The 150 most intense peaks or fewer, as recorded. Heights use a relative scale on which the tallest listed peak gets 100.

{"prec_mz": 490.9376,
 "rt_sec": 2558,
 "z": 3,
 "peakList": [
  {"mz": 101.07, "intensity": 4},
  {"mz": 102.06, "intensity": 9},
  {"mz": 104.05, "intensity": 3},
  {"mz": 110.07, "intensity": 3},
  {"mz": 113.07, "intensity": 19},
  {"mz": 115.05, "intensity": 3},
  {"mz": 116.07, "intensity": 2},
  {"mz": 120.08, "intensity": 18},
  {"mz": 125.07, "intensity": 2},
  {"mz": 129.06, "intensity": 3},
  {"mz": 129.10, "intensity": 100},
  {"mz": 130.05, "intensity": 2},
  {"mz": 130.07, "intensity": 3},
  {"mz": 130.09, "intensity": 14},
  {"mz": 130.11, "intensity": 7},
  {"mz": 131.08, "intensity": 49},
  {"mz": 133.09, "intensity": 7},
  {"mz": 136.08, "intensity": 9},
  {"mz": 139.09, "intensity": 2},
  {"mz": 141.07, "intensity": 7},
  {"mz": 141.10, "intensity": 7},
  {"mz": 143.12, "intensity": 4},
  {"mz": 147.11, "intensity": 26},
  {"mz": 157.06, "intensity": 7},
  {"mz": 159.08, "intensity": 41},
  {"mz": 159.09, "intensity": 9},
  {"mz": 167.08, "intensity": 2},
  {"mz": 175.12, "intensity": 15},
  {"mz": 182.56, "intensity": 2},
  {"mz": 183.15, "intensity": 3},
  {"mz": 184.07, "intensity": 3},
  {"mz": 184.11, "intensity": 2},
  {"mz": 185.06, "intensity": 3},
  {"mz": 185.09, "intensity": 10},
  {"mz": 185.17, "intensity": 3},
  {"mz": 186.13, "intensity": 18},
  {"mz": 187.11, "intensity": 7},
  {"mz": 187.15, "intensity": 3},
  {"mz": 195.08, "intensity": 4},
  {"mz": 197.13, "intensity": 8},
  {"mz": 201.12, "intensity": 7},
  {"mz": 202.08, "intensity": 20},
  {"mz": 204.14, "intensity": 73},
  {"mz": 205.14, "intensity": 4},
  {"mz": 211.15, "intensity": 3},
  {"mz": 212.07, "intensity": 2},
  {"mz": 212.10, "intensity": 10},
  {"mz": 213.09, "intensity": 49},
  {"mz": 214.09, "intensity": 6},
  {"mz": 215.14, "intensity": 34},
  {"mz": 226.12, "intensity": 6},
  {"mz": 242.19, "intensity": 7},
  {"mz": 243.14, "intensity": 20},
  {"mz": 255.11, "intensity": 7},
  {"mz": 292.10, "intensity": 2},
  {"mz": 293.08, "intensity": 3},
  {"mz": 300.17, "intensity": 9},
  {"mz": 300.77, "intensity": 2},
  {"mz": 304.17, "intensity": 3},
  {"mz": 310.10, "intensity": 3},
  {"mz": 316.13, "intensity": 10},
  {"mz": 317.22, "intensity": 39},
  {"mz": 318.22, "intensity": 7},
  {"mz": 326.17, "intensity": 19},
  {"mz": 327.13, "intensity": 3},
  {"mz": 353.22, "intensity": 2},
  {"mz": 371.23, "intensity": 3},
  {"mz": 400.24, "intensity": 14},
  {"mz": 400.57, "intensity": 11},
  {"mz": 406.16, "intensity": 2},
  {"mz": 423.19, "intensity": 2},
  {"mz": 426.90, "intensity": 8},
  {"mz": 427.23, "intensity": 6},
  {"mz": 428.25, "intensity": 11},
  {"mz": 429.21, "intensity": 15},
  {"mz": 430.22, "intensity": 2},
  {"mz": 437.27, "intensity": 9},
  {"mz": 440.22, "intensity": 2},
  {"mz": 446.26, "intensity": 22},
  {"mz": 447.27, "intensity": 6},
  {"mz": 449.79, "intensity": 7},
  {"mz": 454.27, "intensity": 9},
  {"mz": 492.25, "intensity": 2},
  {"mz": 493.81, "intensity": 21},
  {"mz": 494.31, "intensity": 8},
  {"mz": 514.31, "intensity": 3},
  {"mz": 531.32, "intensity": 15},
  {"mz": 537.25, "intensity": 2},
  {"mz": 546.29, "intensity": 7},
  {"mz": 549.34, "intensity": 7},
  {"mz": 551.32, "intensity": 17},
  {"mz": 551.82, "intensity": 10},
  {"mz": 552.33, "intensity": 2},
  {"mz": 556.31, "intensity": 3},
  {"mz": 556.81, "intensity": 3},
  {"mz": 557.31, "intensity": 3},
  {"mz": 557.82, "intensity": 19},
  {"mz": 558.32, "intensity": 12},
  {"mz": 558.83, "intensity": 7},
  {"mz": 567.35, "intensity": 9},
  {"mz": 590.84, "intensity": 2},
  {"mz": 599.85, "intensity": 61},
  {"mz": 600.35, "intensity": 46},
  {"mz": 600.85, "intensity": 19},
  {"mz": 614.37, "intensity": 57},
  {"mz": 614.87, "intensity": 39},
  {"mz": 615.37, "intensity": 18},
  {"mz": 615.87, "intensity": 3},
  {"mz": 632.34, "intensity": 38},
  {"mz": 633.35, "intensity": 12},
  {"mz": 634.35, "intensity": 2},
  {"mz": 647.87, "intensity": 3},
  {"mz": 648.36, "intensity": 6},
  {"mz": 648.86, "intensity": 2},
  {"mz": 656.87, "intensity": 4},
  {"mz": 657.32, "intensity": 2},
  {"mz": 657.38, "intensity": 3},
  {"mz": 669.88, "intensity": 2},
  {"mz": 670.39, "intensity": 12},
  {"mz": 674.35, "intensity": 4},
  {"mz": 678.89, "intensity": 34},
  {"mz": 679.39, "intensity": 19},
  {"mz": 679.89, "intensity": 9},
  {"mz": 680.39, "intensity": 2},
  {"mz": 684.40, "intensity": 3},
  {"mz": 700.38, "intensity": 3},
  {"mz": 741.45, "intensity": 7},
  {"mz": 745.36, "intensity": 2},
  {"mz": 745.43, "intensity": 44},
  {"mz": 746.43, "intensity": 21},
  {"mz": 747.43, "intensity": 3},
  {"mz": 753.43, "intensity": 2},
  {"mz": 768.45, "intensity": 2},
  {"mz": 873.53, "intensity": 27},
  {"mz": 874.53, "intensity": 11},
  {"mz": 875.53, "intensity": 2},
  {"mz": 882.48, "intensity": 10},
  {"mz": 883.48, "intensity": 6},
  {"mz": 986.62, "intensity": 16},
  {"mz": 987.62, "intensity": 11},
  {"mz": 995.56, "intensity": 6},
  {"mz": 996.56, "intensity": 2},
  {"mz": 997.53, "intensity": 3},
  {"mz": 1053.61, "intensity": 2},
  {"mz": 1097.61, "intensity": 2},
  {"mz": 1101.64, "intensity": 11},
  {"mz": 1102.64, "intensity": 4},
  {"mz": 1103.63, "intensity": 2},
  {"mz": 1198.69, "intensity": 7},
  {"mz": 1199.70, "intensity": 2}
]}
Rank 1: ASNPDLKLWEIGK, very high, 99%
Theoretical neutral mass: 1469.7878 Da
Explained intensity: 68%
From protein: SWI/SNF-related matrix-associated actin-dependent regulator of chromatin subfamily E member 1 (SMARCE1, Q969G3)
Protein's organism: Homo sapiens
Measured neutral mass: 1469.791 Da
Ions assigned: y1 +K 147.11 | y2 +G 204.14 | y3 +I 317.22 | y4 +E 446.26 | y5 +W 632.34 | y6 +L 745.43 | y7 +K 873.53 | y7^2 437.27 | y8 +L 986.62 | y8^2 493.81 | y9 +D 1101.64 | y9^2 551.32 | y10 +P 1198.69 | y10^2 599.85 | y10^3 400.24 | y11^2 +N 656.87 | y12^2 +S 700.38 | b2 +AS 159.08 | y1-H2O 129.10 | y1-NH3 130.09 | y2-H2O 186.13 | y2-NH3 187.11 | y4-H2O 428.25 | y10-H2O^2 590.84 | y11-H2O^2 647.87 | y11-NH3^2 648.36 | b2-H2O 141.07 | b3-H2O 255.11 | a2 131.08 | internal SN-H2O 184.07 | internal NP-CO 184.11 | internal PD-CO 185.09 | internal SN 202.08 | internal NP 212.10 | internal PD 213.09 | internal EI-CO 215.14 | internal LK 242.19 | internal EI 243.14 | internal LW 300.17 | internal WE 316.13 | internal PDL 326.17 | internal NPD 327.13 | internal LWE 429.21 | internal NPDL 440.22 | internal PDLK 454.27 | internal KLWE 557.31 | internal PDLKL 567.35 | internal PDLKLW 753.43 | immonium E 102.06 | immonium W 159.09 | y2 iso1 205.14 | internal PD iso1 214.09 | y3 iso1 318.22 | y10^3 iso1 400.57 | internal LWE iso1 430.22 | y4 iso1 447.27 | y8^2 iso1 494.31 | y9^2 iso1 551.82 | y9^2 iso2 552.33 | y10^2 iso1 600.35 | y10^2 iso2 600.85 | y5 iso1 633.35 | y5 iso2 634.35 | y11-NH3^2 iso1 648.86 | y11^2 iso1 657.38 | y6 iso1 746.43 | y6 iso2 747.43 | y7 iso1 874.53 | y7 iso2 875.53 | y8 iso1 987.62 | y9 iso1 1102.64 | y9 iso2 1103.63 | y10 iso1 1199.70

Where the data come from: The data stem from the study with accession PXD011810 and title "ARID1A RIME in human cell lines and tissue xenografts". Taxon: Homo sapiens. The study identifies chromatin-bound proteins interacting with ARID1A, BRG1 and estrogen receptor alpha in MCF7 breast cancer cells, and with estrogen receptor alpha in ER-positive patient-derived xenografts, using RIME (rapid immunoprecipitation mass spectrometry of endogenous proteins). IgG pull-downs serve as controls, and xenograft samples were quantified by TMT-multiplexed qPLEX-RIME. Conditions of this sample: treatment: BRG1 immunoprecipitation; extract: chromatin-bound proteins (RIME); method: Q Exactive HF, data-dependent MS2, label-free. Protein digestion was performed with trypsin. Fragmentation type: HCD.